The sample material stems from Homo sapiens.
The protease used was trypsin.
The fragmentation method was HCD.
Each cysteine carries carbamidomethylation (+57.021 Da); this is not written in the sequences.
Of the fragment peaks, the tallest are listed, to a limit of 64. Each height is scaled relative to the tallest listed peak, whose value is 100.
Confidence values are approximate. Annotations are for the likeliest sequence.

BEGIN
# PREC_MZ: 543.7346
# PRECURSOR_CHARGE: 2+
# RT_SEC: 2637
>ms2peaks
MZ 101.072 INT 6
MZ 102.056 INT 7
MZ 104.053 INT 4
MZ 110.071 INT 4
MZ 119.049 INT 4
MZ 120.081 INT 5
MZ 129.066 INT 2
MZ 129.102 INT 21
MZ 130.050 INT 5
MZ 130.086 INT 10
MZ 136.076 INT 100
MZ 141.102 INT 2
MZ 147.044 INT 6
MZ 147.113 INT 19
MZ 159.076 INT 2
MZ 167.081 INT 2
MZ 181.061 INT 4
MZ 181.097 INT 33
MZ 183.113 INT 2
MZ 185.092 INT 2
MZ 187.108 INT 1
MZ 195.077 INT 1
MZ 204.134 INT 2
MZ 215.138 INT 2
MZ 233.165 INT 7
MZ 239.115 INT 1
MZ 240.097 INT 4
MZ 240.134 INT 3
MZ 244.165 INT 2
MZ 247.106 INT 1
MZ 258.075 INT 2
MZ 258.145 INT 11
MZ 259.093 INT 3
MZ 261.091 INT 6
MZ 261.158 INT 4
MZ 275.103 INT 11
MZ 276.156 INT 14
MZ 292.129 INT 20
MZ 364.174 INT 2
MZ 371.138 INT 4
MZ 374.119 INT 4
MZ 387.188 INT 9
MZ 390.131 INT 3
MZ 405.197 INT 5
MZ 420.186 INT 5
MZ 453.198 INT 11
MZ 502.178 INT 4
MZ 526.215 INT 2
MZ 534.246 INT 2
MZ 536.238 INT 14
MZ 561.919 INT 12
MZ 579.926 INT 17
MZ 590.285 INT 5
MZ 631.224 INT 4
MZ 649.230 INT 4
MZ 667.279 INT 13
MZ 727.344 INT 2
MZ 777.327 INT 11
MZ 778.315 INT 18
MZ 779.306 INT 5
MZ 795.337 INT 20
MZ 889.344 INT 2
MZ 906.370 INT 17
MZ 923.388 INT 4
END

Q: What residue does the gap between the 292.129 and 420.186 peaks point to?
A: Measured gap 128.057 versus residue mass 128.059: a match to glutamine (Q).

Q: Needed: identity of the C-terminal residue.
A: K, that is, lysine.

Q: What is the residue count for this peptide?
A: Residues: 8.

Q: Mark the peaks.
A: 147.113 (y1 +K); 276.156 (y2 +E); 405.197 (y3 +E); 536.238 (y4 +M); 667.279 (y5 +M); 795.337 (y6 +Q); 923.388 (y7 +Q); 292.129 (b2 +YQ); 420.186 (b3 +Q); 129.102 (y1-H2O); 130.086 (y1-NH3); 258.145 (y2-H2O); 387.188 (y3-H2O); 777.327 (y6-H2O); 778.315 (y6-NH3); 906.370 (y7-NH3); 453.198 (y7-H2O++); 275.103 (b2-NH3); 259.093 (internal EE); 261.091 (internal ME); 390.131 (internal MEE); 101.072 (imm. Q); 102.056 (imm. E); 104.053 (imm. M); 136.076 (imm. Y)

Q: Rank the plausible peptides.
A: YQQMMEEK
Conf.: 99%
Also possible: nothing close